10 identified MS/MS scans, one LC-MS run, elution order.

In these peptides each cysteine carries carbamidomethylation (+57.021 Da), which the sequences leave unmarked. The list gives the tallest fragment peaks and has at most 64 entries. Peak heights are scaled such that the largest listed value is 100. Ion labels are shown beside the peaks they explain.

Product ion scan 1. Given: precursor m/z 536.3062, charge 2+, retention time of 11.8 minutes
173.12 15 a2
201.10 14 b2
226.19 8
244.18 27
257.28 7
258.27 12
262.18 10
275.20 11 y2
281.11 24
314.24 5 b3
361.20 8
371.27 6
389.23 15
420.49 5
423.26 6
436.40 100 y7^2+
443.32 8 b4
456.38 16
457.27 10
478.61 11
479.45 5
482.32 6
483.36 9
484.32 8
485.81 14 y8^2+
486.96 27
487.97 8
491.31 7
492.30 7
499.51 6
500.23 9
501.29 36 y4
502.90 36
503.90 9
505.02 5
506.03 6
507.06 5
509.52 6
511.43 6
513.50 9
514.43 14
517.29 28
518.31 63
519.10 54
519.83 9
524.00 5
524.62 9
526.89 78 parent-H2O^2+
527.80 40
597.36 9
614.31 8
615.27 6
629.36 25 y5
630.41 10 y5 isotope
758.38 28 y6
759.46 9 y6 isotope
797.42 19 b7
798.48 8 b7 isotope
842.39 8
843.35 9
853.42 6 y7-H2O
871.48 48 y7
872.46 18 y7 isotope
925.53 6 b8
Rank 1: TVIEKPEQK 0.99
Monoisotopic mass: 1070.5972 Da
Order not shown by the fragments: P6-E7

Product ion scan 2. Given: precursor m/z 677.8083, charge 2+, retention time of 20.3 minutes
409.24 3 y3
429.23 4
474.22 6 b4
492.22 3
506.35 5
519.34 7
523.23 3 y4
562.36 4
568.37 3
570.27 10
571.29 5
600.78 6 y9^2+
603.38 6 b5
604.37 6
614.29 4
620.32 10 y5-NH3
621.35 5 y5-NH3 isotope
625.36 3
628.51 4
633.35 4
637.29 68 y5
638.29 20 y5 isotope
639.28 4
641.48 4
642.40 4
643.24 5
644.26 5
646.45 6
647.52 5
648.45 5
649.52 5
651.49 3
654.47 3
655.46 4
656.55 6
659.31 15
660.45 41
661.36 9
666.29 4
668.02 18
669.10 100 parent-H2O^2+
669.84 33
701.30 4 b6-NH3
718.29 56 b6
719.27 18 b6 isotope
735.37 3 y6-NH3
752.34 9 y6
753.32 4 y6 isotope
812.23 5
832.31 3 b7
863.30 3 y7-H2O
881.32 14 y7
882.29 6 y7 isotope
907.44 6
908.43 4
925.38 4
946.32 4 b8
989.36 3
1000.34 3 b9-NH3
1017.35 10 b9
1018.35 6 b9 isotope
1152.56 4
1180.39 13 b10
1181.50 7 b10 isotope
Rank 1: GPYREDNNAYR 0.99
Monoisotopic mass: 1353.6062 Da
Order not shown by the fragments: G1-P2, Y3-R4

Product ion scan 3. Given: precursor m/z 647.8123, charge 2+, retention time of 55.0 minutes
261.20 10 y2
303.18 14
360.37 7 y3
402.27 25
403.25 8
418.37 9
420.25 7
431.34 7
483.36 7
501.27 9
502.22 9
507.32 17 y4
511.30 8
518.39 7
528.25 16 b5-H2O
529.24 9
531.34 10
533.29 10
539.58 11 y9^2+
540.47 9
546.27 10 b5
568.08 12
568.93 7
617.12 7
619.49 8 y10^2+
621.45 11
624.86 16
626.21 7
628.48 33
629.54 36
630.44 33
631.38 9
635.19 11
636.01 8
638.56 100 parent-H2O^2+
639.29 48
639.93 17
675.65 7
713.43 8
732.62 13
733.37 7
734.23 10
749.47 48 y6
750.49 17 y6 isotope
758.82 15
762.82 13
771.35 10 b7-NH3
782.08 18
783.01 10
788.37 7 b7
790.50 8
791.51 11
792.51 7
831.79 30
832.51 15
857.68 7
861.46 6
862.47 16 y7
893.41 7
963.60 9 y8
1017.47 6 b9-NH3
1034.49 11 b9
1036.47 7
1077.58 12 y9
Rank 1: GCNTINQFVNK 0.99
Monoisotopic mass: 1293.6136 Da
Order not shown by the fragments: N6-Q7, N10-K11

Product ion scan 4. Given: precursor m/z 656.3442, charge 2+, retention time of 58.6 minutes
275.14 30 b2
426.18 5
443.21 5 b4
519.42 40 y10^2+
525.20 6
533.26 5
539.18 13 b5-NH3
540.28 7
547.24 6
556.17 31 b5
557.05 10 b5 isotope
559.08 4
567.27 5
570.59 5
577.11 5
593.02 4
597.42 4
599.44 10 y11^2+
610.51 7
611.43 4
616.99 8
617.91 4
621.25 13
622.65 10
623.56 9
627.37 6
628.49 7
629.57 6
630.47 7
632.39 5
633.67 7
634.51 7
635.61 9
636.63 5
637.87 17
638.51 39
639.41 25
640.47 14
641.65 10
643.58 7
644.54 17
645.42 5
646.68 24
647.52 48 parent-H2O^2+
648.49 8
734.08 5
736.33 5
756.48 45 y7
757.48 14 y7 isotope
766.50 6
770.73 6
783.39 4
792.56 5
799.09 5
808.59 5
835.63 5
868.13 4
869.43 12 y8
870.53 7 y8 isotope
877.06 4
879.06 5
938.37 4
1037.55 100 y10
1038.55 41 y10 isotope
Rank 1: NCPAIVPLSGQR 0.90
Monoisotopic mass: 1310.6765 Da
Order not shown by the fragments: P3-A4, V6-R12

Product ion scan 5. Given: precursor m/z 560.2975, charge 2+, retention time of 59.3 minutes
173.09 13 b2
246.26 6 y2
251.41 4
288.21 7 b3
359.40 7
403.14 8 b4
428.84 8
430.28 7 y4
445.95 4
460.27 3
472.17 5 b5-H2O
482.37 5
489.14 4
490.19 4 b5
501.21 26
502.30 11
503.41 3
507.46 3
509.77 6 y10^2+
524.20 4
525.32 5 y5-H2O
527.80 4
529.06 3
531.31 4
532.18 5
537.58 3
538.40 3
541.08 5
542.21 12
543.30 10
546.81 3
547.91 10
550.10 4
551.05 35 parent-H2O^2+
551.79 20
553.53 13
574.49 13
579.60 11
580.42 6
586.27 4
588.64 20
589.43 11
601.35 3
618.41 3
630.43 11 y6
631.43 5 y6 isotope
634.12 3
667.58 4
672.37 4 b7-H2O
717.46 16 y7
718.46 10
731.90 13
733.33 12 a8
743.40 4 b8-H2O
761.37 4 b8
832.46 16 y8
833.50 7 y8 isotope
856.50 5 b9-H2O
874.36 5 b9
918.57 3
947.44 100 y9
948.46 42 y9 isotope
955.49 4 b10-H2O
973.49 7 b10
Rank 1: TADDSSLALVK 0.99
Monoisotopic mass: 1118.5819 Da
Order not shown by the fragments: S6-L7

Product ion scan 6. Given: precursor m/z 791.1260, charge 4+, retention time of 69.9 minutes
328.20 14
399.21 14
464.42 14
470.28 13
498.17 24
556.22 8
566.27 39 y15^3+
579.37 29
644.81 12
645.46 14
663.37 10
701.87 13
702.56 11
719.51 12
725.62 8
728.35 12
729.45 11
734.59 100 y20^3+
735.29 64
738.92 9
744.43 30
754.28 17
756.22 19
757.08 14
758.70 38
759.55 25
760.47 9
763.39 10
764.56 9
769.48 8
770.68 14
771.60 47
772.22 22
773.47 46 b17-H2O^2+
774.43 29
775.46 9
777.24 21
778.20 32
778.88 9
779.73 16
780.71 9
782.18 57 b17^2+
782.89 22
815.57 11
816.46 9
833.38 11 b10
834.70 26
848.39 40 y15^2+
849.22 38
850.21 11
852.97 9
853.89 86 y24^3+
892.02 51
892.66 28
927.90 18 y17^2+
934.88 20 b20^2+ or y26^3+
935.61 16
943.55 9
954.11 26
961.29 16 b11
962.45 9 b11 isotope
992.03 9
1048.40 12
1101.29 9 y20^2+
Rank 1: MGGGGEDGGDQPSYSAPAFSQRPQVIGRPSR 0.90
Monoisotopic mass: 3160.4745 Da
Order not shown by the fragments: M1-D7, G8-D10, P12-Y14, S15-A16, A18-R31

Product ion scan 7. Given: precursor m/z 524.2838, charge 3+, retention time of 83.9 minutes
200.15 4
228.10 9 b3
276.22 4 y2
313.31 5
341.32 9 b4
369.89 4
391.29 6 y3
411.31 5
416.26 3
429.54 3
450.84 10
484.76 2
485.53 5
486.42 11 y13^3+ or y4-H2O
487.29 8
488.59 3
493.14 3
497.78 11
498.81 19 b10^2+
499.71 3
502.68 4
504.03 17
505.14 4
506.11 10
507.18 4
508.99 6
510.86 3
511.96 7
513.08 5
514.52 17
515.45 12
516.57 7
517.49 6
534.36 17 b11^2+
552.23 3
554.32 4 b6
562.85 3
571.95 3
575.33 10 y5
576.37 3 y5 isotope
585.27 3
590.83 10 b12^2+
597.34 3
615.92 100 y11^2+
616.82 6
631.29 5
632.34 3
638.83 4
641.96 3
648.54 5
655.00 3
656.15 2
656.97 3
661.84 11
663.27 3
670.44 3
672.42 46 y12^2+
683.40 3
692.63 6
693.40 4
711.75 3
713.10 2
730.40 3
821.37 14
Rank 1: GGILGRPMDVAIDTR 0.99
Monoisotopic mass: 1569.8297 Da
Order not shown by the fragments: G1-I3, G5-R6, P7-V10, T14-R15

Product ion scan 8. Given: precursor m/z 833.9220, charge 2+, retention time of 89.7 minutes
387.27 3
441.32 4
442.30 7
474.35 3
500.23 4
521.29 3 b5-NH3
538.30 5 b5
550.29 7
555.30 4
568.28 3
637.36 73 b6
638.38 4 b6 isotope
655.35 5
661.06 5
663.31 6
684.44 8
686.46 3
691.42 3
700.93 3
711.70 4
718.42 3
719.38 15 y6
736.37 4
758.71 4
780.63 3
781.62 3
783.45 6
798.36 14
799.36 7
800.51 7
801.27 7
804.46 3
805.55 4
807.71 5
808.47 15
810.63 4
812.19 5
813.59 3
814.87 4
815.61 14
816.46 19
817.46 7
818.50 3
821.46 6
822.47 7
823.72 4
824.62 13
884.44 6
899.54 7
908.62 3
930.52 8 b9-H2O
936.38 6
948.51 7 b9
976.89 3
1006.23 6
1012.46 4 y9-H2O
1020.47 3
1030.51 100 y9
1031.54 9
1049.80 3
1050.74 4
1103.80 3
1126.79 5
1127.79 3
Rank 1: [Gln->pyro-Glu]-QAIQNVPTITEQDAR 0.90
Monoisotopic mass: 1665.8322 Da
Order not shown by the fragments: Q1-N5, P7-I9, T10-R15

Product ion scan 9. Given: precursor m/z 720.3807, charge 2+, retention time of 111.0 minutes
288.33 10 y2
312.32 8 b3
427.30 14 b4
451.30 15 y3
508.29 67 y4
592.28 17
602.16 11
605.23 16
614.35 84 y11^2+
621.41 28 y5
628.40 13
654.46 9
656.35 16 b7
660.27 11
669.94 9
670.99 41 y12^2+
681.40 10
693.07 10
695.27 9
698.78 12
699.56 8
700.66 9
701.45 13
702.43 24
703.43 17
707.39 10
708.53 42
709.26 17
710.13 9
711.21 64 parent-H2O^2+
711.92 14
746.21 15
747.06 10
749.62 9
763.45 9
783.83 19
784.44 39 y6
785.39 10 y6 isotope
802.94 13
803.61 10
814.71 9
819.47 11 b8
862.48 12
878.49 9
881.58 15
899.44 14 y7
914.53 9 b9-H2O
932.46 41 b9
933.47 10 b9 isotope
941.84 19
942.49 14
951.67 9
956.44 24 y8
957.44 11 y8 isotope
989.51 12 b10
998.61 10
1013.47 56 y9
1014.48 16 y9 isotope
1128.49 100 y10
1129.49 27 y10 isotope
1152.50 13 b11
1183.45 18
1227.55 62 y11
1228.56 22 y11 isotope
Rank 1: VLVDGGDYIGYLR 0.99
Monoisotopic mass: 1438.7456 Da
Order not shown by the fragments: L12-R13

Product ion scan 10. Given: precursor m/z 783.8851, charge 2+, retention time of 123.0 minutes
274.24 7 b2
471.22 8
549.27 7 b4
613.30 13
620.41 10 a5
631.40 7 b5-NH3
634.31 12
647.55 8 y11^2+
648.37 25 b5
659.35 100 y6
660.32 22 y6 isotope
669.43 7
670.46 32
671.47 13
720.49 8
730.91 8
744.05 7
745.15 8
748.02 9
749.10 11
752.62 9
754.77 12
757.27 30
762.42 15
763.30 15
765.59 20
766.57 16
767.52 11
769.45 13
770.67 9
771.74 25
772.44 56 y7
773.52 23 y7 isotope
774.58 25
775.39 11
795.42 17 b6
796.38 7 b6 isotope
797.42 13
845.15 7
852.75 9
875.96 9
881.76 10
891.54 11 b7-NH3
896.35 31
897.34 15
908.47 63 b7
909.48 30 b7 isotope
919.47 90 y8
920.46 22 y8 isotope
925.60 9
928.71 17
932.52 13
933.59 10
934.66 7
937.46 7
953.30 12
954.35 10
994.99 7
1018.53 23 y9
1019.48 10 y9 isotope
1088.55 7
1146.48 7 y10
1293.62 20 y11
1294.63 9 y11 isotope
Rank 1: LCFQVFLPDENGK 0.99
Monoisotopic mass: 1565.7548 Da
Order not shown by the fragments: L1-C2, P8-K13

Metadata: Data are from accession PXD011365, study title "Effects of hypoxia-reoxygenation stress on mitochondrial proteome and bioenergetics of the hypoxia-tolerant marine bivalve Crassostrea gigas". Organism: Magallana gigas. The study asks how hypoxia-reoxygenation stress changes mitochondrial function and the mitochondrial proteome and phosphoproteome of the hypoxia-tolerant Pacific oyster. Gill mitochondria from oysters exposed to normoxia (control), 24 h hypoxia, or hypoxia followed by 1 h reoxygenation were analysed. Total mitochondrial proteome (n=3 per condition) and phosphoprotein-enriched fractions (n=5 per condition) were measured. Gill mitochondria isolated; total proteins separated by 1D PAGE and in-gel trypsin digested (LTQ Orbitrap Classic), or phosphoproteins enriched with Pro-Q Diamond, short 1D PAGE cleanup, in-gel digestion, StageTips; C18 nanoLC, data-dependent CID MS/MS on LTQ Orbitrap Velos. Conditions of this sample: material: gill mitochondria; extract: phosphoprotein-enriched mitochondrial proteins. The digest was prepared with trypsin. Precursors were fragmented using CID. Fragment masses are of low resolution, good to about 0.5 m/z.